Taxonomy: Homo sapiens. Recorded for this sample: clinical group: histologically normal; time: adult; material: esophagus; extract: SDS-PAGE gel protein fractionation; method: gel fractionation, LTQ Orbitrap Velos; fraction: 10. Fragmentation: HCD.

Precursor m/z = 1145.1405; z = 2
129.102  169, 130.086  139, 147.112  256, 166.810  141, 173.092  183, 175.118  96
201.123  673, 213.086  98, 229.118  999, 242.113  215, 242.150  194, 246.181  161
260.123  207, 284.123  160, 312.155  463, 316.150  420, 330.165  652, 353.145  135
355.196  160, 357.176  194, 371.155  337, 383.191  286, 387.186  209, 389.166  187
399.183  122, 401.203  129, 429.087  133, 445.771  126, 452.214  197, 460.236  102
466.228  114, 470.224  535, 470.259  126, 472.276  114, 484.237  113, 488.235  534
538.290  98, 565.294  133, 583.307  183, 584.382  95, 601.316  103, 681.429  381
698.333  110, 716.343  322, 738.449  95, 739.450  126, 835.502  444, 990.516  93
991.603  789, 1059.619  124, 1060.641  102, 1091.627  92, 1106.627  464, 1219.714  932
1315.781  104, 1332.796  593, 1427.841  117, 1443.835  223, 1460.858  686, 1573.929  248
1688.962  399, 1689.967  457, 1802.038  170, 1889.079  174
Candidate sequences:
1) VETASIDIQIIDRPGPPQIVK (confidence 99%)
Molecular formula: C102H173N27O32
Theoretical neutral mass: 2288.2740 Da
Backbone bonds with an ion: 17 of 20
Protein: Myosin-binding protein C, slow-type (MYBPC1, Q00872)
Neutral mass: 2288.266 Da
Stretches of unproven order: V1-E2, P17-I19
Ions assigned: 129.102 y1-H2O, 130.086 y1-NH3, 147.112 y1, 173.092 int(TA), 201.123 a2, 229.118 b2, 242.113 int(TAS-H2O), 242.150 int(IQ), 246.181 y2, 260.123 int(TAS), 312.155 b3-H2O, 316.150 int(SID), 330.165 b3, 357.176 int(DIQ), 383.191 b4-H2O, 387.186 int(ASID), 389.166 int(ETAS), 401.203 b4, 460.236 a5, 470.224 b5-H2O, 470.259 int(IDIQ), 488.235 b5, 583.307 b6-H2O, 584.382 y5, 601.316 b6, 681.429 y6, 698.333 b7-H2O, 716.343 b7, 738.449 y7, 835.502 y8, 991.603 y9, 1106.627 y10, 1219.714 y11, 1315.781 y12-NH3, 1332.796 y12, 1443.835 y13-NH3, 1460.858 y13, 1573.929 y14, 1688.962 y15, 1689.967 y15 isotope, 1802.038 y16, 1889.079 y17